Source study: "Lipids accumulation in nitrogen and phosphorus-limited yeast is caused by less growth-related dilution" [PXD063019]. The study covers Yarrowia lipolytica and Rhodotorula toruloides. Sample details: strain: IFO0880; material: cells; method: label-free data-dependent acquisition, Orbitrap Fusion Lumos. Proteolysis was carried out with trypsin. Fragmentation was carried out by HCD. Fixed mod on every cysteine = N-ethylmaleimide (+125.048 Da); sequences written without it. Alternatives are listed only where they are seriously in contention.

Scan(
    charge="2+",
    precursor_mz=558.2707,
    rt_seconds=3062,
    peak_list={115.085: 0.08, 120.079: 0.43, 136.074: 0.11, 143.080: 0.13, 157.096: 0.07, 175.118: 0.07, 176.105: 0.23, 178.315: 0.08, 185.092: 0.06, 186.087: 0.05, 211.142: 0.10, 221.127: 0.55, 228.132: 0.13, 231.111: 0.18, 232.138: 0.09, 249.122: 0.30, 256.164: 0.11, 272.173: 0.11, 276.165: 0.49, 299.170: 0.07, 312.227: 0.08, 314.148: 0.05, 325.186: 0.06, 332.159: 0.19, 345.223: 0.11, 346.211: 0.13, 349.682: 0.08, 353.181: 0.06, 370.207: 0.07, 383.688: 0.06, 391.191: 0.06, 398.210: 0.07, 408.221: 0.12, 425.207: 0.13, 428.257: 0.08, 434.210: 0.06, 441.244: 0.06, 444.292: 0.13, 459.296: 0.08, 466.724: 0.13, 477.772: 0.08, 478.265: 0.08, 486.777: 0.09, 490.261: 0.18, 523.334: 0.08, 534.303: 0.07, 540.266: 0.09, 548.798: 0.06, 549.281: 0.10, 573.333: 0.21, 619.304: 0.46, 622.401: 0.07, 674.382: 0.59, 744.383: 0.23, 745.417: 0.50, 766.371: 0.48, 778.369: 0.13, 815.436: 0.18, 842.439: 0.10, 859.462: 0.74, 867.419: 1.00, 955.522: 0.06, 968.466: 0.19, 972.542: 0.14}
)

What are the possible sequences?
FTTFEVDTR [very strong]

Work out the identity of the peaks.
120.079 [immonium F], 175.118 [y1+], 221.127 [a2+], 231.111 [b2-H2O+], 249.122 [b2+], 276.165 [y2+], 332.159 [b3-H2O+], 383.688 [y6++], 391.191 [y3+], 425.207 [y7-H2O++], 434.210 [y7++], 490.261 [y4+], 619.304 [y5+], 766.371 [y6+], 867.419 [y7+], 968.466 [y8+]

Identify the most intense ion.
The annotation at m/z 867.419 is y7+, which stands for the last 7 residues (TFEVDTR), charge 1+.

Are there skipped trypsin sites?
Count: 0.